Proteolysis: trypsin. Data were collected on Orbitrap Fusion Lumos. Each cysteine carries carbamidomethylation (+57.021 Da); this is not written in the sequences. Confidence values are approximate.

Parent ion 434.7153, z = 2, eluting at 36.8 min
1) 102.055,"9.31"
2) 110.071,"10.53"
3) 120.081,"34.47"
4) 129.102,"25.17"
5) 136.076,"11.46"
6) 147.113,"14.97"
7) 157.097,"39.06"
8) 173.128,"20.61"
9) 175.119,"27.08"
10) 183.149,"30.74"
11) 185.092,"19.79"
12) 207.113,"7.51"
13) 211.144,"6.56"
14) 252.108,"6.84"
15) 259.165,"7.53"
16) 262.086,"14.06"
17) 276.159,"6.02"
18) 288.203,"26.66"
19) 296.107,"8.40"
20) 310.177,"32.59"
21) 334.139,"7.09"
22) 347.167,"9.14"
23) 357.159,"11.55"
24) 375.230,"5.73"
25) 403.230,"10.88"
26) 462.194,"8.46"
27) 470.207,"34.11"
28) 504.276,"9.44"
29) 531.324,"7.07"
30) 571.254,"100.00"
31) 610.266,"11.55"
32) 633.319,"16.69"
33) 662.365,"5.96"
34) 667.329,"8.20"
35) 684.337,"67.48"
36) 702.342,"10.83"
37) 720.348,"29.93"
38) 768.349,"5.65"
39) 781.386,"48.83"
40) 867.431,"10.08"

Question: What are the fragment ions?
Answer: 571.254 y4, 684.337 y5, 781.386 y6, 157.097 a2, 470.207 y3, 310.177 y2, 183.149 int PI-CO, 129.102 y1-H2O, 185.092 b2, 147.113 y1, 262.086 int TC, 136.076 immonium Y, 211.144 int PI

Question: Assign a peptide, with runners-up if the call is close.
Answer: SPITCYK
Est. probability: 99%
Could also be: none in contention

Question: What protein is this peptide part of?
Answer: Uncharacterized protein (g.12532, A0A1B6H348, Cuerna arida), residues 99 to 105.

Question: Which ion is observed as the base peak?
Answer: The peak at m/z 571.254 is the ion y4, which here means the last 4 residues (TCYK), charge 1+.

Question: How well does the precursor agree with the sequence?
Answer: The deviation from the calculated m/z of 434.7153 is 0.0 ppm.